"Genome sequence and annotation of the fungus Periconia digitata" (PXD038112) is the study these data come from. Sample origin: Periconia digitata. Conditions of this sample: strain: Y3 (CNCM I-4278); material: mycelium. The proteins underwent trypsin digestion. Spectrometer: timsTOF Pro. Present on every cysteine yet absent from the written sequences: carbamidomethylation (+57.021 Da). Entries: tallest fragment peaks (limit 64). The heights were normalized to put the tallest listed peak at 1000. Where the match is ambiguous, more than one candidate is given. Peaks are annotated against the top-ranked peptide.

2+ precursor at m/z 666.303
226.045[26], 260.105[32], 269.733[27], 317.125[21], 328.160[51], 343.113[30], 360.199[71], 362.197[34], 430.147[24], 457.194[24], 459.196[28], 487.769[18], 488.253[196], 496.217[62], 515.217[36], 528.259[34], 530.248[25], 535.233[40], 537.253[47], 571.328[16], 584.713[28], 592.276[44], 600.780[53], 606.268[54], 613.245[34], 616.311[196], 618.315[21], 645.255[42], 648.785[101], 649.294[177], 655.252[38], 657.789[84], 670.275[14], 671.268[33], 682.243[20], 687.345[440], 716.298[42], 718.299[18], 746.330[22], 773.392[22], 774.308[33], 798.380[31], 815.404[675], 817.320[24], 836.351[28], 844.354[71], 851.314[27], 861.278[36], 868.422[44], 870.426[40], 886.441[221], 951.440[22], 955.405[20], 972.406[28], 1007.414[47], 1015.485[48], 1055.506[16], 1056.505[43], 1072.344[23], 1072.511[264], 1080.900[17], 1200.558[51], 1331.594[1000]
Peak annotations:
- 260.105: b2
- 317.125: b3
- 328.160: internal AQAG
- 360.199: y3
- 488.253: y5
- 592.276: y13-NH3^2+
- 600.780: y13^2+
- 616.311: y7
- 645.255: b6
- 657.789: prec-NH3^2+
- 687.345: y8
- 716.298: b7
- 798.380: y9-NH3
- 815.404: y9
- 844.354: b9
- 886.441: y10
- 972.406: b11
- 1015.485: y11
- 1072.511: y12
- 1200.558: y13
- 1331.594: prec
Rank 1: MQGEAQAGAGAQGR (confident)
Mods: none; Share of listed intensity explained: 71%; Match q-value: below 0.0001; Source protein: Mitochondrial import inner membrane translocase subunit (PDIGIT_LOCUS1561, A0A9W4U523); Location: 78-91; Organism: Periconia digitata